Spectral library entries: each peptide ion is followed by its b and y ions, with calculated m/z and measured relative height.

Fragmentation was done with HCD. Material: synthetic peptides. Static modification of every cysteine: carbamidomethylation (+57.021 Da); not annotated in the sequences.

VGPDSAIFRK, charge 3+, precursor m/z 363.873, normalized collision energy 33
(836.462 10000) [y7] (721.436 8999) [y6] (450.282 7700) [y3]
(563.366 6699) [y4] (634.404 5200) [y5] (147.113 2300) [y1]
(467.261 1899) [y8 2+] (157.097 1801) [b2] (303.214 1400) [y2]
(495.772 1300) [y9 2+] (361.221 1000) [y6 2+] (418.735 1000) [y7 2+]
(282.187 500) [y4 2+] (317.705 400) [y5 2+] (225.645 100) [y3 2+]
(369.177 100) [b4]

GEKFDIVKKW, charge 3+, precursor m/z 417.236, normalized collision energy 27
(532.319 10000) [y8 2+] (577.262 5332) [b5] (461.287 3777) [y3]
(337.223 3555) [y5 2+] (560.355 2888) [y4] (333.192 2444) [y2]
(468.271 2444) [y7 2+] (690.346 2000) [b6] (187.071 1333) [b2]
(280.681 1111) [y4 2+] (523.306 1111) [b9 2+] (205.097 889) [y1]
(289.134 444) [b5 2+] (394.737 444) [y6 2+] (462.235 444) [b4]
(673.440 444) [y5] (788.466 444) [y6] (789.414 444) [b7]
(935.535 444) [y7] (315.166 222) [b3] (596.840 222) [y9 2+]

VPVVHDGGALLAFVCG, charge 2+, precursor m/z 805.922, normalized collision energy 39
(236.070 10000) [y2] (945.515 7402) [b10] (832.431 6201) [b9]
(1129.636 3000) [b12] (1058.599 2300) [b11] (473.261 1600) [b10 2+]
(296.197 1500) [b3] (416.719 1300) [b9 2+] (647.351 1200) [b6]
(761.394 1200) [b8] (197.128 1000) [b2] (532.324 1000) [b5]
(335.138 900) [y3] (1276.705 700) [b13] (395.265 500) [b4]
(529.803 300) [b11 2+] (381.201 200) [b8 2+] (704.373 200) [b7]

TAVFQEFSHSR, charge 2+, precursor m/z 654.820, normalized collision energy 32
(1037.480 10000) [y8] (173.092 8901) [b2] (890.411 7900) [y7]
(762.353 6899) [y6] (272.160 5400) [b3] (633.310 5400) [y5]
(519.244 4299) [y8 2+] (486.242 2800) [y4] (1136.548 2600) [y9]
(568.778 2500) [y9 2+] (175.119 1801) [y1] (262.151 1600) [y2]
(399.210 1300) [y3] (445.709 1000) [y7 2+] (419.229 500) [b4]
(604.296 500) [y10 2+] (547.287 300) [b5] (676.330 300) [b6]
(1047.489 200) [b9] (1134.521 100) [b10]

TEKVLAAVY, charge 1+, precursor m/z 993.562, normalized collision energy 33
(458.261 10000) [b4] (713.419 6201) [b7] (571.345 4500) [b5]
(642.382 4299) [b6] (812.488 3701) [b8] (359.193 2900) [b3]
(231.098 1300) [b2] (281.150 300) [y2] (763.471 300) [y7]
(182.081 200) [y1]

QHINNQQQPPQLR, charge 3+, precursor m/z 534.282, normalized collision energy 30
(610.367 10000) [y5] (305.687 2000) [y5 2+] (738.426 2000) [y6]
(513.314 1801) [y4] (304.151 1100) [b5 2+] (368.180 1100) [b6 2+]
(607.295 800) [b5] (735.353 700) [b6] (863.412 600) [b7]
(866.484 600) [y7] (432.210 500) [b7 2+] (493.252 500) [b4]
(379.209 400) [b3] (175.119 300) [y1] (266.125 300) [b2]
(257.161 200) [y4 2+] (288.203 200) [y2] (991.470 200) [b8]

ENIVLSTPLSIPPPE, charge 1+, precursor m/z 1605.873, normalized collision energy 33
(439.219 10000) [y4] (342.166 5698) [y3] (357.177 3201) [b3]
(245.113 2700) [y2] (456.245 2500) [b4] (244.093 1300) [b2]
(569.329 1200) [b5] (552.303 400) [y5] (656.361 400) [b6]
(757.409 400) [b7] (639.335 200) [y6] (849.472 200) [y8]
(1054.578 100) [b10]

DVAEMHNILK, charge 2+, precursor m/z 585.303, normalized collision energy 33
(215.103 10000) [b2] (955.503 8335) [y8] (478.255 5835) [y8 2+]
(755.423 4722) [y6] (624.383 4443) [y5] (147.113 3889) [y1]
(884.466 3611) [y7] (286.140 3333) [b3] (487.324 3333) [y4]
(797.325 3057) [b7] (260.197 2500) [y2] (910.409 2222) [b8]
(378.215 1389) [y6 2+] (415.182 1389) [b4] (442.737 1111) [y7 2+]
(683.282 1111) [b6] (527.789 833) [y9 2+] (373.281 555) [y3]
(1023.493 555) [b9] (312.695 278) [y5 2+]

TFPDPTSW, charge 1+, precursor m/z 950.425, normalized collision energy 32
(490.230 10000) [y4] (702.309 7402) [y6] (292.129 2800) [y2]
(393.177 1600) [y3] (605.257 1100) [y5] (249.123 1000) [b2]
(205.097 800) [y1] (849.378 700) [y7]

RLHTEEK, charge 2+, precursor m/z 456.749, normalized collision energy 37
(147.113 10000) [y1] (637.342 7002) [b5] (407.251 5298) [b3]
(766.384 3301) [b6] (276.155 3201) [y2] (319.174 2600) [b5 2+]
(254.653 2000) [b4 2+] (508.299 2000) [b4] (270.192 1700) [b2]
(383.696 1700) [b6 2+] (506.246 700) [y4]

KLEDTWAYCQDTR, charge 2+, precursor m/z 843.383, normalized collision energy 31
(276.167 10000) [y2] (913.383 6699) [y7] (1099.463 5098) [y8]
(1444.580 5000) [y11] (842.346 4800) [y6] (1200.510 4700) [y9]
(1315.537 3501) [y10] (679.283 2900) [y5] (1557.664 2900) [y12]
(486.256 2300) [b4] (1410.599 2000) [b11] (371.229 1300) [b3]
(242.186 1200) [b2] (773.383 1200) [b6] (175.119 1000) [y1]
(1007.483 1000) [b8] (519.252 800) [y4] (587.304 800) [b5]
(844.420 800) [b7]

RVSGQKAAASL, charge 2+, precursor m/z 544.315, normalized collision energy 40
(528.289 10000) [b5] (364.214 6792) [b7 2+] (656.384 4939) [b6]
(219.134 4814) [y2] (399.733 4197) [b8 2+] (400.230 3333) [b4]
(727.421 2964) [b7] (132.102 1852) [y1] (798.458 1605) [b8]
(343.209 1111) [b3] (435.251 988) [b9 2+] (869.495 988) [b9]
(478.767 864) [b10 2+] (256.177 741) [b2] (328.696 741) [b6 2+]
(290.171 370) [y3] (264.648 247) [b5 2+] (956.527 247) [b10]
(560.340 123) [y6]

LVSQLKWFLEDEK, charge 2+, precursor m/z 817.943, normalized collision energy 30
(711.867 10000) [y11 2+] (966.457 6401) [y7] (1094.552 4800) [y8]
(276.155 4299) [y2] (213.160 3701) [b2] (1422.726 2900) [y11]
(780.377 2800) [y6] (391.182 2600) [y3] (1207.636 2500) [y9]
(428.250 2100) [b4] (633.309 2100) [y5] (147.113 2000) [y1]
(761.401 1899) [y12 2+] (541.334 1801) [b5] (1359.731 1700) [b11]
(520.225 1600) [y4] (855.509 1200) [b7] (1002.577 1000) [b8]
(668.351 700) [y10 2+] (1115.661 700) [b9] (1244.704 600) [b10]
(300.192 500) [b3] (669.429 500) [b6] (1335.694 500) [y10]
(1488.773 400) [b12] (558.334 300) [b9 2+] (604.322 300) [y9 2+]
(547.779 100) [y8 2+]